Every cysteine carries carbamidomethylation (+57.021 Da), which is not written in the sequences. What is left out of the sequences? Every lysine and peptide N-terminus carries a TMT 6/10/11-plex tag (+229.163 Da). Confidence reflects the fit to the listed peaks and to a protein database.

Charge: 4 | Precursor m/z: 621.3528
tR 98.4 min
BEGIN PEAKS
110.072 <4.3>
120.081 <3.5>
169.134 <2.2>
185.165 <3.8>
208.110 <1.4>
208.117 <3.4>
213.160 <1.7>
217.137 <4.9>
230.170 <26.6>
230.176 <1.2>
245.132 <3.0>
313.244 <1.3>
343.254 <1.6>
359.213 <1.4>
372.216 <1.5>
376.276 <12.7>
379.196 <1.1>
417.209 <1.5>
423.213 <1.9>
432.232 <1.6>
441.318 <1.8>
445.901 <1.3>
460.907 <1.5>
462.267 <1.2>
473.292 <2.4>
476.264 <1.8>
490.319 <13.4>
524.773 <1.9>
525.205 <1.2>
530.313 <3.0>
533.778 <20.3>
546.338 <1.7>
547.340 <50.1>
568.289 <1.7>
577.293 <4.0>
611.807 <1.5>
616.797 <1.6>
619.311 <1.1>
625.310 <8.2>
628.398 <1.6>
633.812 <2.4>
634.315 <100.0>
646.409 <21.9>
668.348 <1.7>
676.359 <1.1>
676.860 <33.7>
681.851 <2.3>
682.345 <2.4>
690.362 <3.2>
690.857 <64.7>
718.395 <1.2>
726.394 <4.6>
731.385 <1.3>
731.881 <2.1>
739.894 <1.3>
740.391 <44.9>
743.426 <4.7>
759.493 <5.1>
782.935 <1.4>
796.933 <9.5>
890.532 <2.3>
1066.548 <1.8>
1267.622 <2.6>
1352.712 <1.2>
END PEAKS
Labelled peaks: 634.315: b9++, 690.857: b10++, 547.340: y3, 740.391: b11++, 230.170: intact tag, 646.409: y4, 533.778: b7++, 490.319: y2, 376.276: y1, 796.933: b12++, 625.310: b9-H2O++, 759.493: y5, 217.137: int(IM-CO), 743.426: b4, 726.394: b4-NH3, 110.072: Imm-H, 577.293: b8++, 185.165: int(IV-CO), 530.313: y3-NH3, 245.132: int(IM), 1267.622: b9, 682.345: b10-NH3++, 473.292: y2-NH3, 681.851: b10-H2O++, 890.532: y6, 731.881: b11-NH3++, 423.213: b9+++, 524.773: b7-H2O++, 476.264: b6++, 1066.548: b7, 213.160: int(IV), 568.289: b8-H2O++, 432.232: b5-NH3++, 628.398: b3, 372.216: b4++, 460.907: b10+++, 359.213: b1, 731.385: b11-H2O++
Peptide: ELRDHADSNIVIMLVGNK (99%)
Theoretical neutral mass: 2481.3779 Da
Share of listed intensity explained: 85%
Bonds covered: 15 of 17
Order taken from the database: L2-R3, H5-A6

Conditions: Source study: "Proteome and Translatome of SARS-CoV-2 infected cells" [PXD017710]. The sample under study is from Homo sapiens. Sample details: run type: fraction series; material: cells; fraction: 7. The peptides come from proteins digested with trypsin. Tandem mass spectra were obtained on Q Exactive HF by means of HCD fragmentation.